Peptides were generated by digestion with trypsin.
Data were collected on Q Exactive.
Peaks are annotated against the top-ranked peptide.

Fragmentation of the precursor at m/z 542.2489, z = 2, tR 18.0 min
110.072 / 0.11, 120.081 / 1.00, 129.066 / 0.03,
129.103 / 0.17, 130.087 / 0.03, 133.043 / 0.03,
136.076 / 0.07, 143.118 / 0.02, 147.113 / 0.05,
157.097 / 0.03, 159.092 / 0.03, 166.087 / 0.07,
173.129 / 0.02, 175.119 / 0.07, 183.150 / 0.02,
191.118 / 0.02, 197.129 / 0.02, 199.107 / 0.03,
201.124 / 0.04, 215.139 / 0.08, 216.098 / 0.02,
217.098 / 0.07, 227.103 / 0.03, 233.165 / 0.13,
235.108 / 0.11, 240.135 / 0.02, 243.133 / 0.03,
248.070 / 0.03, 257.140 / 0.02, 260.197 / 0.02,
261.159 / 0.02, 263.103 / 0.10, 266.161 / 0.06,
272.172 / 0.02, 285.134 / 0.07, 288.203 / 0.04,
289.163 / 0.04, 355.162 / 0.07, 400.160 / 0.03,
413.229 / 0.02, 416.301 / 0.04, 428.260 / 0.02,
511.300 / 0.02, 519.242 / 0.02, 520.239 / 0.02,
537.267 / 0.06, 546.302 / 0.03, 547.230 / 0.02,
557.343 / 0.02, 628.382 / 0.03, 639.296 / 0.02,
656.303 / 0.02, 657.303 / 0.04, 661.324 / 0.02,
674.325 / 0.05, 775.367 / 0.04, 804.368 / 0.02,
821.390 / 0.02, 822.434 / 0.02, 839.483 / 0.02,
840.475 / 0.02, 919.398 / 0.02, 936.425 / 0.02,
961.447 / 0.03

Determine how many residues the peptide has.
8 residues.

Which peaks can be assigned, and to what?
110.072: imm(H); 120.081: imm(F); 166.087: y(1)+; 235.108: a(2)+; 257.140: internal-FH-CO; 263.103: b(2)+; 266.161: internal-HK; 285.134: internal-FH; 400.160: internal-DFH; 413.229: internal-FHK; 520.239: y(4)-NH3+; 537.267: y(4)+; 547.230: b(4)+; 674.325: y(5)+; 804.368: b(6)+; 821.390: y(6)+; 919.398: y(7)-NH3+; 936.425: y(7)+

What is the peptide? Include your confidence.
FDFHKENF, near certain

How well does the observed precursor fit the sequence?
The deviation from the calculated m/z of 542.2483 is +1.0 ppm.

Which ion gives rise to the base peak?
m/z 120.081 = imm(F); the immonium ion of phenylalanine.

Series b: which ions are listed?
b2, b4 and b6.

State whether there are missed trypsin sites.
missed=1; after K5.